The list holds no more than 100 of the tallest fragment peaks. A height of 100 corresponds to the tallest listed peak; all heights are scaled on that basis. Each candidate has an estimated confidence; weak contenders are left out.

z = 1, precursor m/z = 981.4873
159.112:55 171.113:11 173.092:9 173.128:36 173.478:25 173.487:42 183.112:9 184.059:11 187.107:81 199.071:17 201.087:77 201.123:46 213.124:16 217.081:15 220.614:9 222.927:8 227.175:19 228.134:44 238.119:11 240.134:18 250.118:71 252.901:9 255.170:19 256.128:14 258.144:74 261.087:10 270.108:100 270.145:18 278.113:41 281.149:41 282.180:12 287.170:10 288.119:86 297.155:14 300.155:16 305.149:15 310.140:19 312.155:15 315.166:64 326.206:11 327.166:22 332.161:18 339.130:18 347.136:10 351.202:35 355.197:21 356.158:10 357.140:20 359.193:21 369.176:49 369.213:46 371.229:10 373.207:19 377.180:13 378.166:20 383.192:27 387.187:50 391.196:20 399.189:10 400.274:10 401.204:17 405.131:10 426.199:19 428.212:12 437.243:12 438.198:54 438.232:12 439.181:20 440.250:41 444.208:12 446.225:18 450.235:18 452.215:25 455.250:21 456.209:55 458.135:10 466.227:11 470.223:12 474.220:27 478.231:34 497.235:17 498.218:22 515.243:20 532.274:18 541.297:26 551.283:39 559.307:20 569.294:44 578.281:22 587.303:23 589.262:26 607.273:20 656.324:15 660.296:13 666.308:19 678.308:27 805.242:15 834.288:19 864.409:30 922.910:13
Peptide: SVAESLNYV
Estimated confidence: almost certain
Modifications: none
Elemental formula: C43H68N10O16
Precursor error: -1.5 ppm
Matched intensity: 39%
Cleavages seen: 7 of 8
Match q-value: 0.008
Neutral mass: 980.480 Da
Residues the ladder does not order: S1-V2
Ion assignments: 270.11 -> AES-H2O internal; 288.12 -> AES internal; 187.11 -> b2; 258.14 -> b3; 315.17 -> SLN internal; 456.21 -> b5-H2O; 159.11 -> a2; 387.19 -> b4; 369.18 -> b4-H2O; 569.29 -> b6-H2O; 281.15 -> y2; 478.23 -> SLNY internal; 864.41 -> b8; 474.22 -> b5; 587.30 -> b6; 578.28 -> y5-NH3; 359.19 -> a4; 559.31 -> a6; 391.20 -> LNY internal; 446.23 -> a5; 401.20 -> AESL internal; 300.16 -> VAE internal; 297.16 -> SLN-H2O internal; 377.18 -> y3-H2O; 444.21 -> ESLN internal

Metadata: The sample was taken from Homo sapiens. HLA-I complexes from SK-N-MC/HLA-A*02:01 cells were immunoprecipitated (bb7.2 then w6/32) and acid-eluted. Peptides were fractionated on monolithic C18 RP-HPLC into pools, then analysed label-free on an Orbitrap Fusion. Experimental condition: run type: fraction series; strain: SK-N-MC expressing HLA-A*02:01; material: cells; health: Ewing sarcoma; treatment: untreated; extract: HLA class I peptides (bb7.2 immunoprecipitation); fraction: 7. The spectra come from peptides that were not subjected to protease digestion. For these measurements the instrument was Orbitrap Fusion.